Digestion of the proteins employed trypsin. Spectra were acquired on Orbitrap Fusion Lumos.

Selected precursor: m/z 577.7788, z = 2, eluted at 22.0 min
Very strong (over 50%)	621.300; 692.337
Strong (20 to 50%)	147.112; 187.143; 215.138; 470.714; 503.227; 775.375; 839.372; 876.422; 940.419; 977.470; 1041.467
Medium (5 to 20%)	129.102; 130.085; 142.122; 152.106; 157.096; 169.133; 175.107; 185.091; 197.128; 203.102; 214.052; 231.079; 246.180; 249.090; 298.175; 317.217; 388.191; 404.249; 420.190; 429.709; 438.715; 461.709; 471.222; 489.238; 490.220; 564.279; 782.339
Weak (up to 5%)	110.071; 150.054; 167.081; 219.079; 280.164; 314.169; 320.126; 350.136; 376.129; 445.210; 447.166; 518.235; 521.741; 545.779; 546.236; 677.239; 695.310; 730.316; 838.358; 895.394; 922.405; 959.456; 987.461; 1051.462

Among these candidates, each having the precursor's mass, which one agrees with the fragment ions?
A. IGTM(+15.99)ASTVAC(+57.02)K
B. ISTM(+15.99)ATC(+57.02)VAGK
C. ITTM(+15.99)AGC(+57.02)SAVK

Option: C; peptide: ITTM(+15.99)AGC(+57.02)SAVK. In terms of matched b and y ions, the counts are 2 for A, 3 for B and 13 for C.

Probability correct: 0.99
Explained peaks: 147.112 -> y1, 246.180 -> y2, 317.217 -> y3, 404.249 -> y4, 564.279 -> y5, 621.300 -> y6, 692.337 -> y7, 839.372 -> y8, 420.190 -> y8 2+, 940.419 -> y9, 470.714 -> y9 2+, 1041.467 -> y10, 215.138 -> b2, 129.102 -> y1-H2O, 130.085 -> y1-NH3, 775.375 -> y8-CH4SO, 388.191 -> y8-CH4SO 2+, 876.422 -> y9-CH4SO, 922.405 -> y9-H2O, 438.715 -> y9-CH4SO 2+, 461.709 -> y9-H2O 2+, 977.470 -> y10-CH4SO, 197.128 -> b2-H2O, 298.175 -> b3-H2O, 445.210 -> b4-H2O, 187.143 -> a2, 545.779 -> precursor-CH4SO 2+, 175.107 -> internal TT-CO, 185.091 -> internal TT-H2O, 203.102 -> internal TT, 219.079 -> internal M(+15.99)A, 231.079 -> internal TM(+15.99)-H2O, 249.090 -> internal TM(+15.99), 320.126 -> internal TM(+15.99)A, 350.136 -> internal TTM(+15.99), 376.129 -> internal AGC(+57.02)S